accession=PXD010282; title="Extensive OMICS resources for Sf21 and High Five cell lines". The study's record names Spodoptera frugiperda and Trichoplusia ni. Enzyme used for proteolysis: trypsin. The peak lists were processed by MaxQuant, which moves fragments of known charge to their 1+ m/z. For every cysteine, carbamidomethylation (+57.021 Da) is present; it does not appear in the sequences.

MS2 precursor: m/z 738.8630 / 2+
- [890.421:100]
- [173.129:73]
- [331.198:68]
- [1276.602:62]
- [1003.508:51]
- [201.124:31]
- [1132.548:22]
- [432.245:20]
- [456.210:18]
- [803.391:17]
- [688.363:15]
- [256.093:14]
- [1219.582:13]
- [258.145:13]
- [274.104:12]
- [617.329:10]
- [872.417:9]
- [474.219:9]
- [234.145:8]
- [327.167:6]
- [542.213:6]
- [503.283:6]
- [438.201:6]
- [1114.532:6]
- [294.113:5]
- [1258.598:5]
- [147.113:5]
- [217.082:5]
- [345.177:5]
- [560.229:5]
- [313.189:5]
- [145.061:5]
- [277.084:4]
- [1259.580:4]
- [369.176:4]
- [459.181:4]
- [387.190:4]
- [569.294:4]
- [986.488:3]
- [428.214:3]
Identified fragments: 145.06: internal GS, 147.11: y1, 173.13: a2, 201.12: b2, 217.08: internal SE, 234.15: y2, 256.09: internal GSE-H2O, 258.15: b3, 274.10: internal GSE, 313.19: y3-H2O, 327.17: b4-H2O, 331.20: y3, 345.18: b4, 387.19: internal LGSE, 432.25: y4, 456.21: b5-H2O, 474.22: b5, 503.28: y5, 569.29: b6-H2O, 617.33: y6, 688.36: y7, 803.39: y8, 872.42: y9-H2O, 890.42: y9, 986.49: y10-NH3, 1003.51: y10, 1114.53: y11-H2O, 1132.55: y11, 1219.58: y12, 1258.60: y13-H2O, 1259.58: y13-NH3, 1276.60: y13
Top candidate: SLGSEISDANATPSK
How sure: 0.99
PTMs: none | Chemical formula: C60H101N17O26 | Monoisotopic mass: 1475.7104 Da | Share of listed intensity explained: 94% | Protein: E3 SUMO-protein ligase RanBP2-like (LOC113492734, A0A7E5VD10) | Position in protein: 1398-1412 | Order not shown by the fragments: S1-L2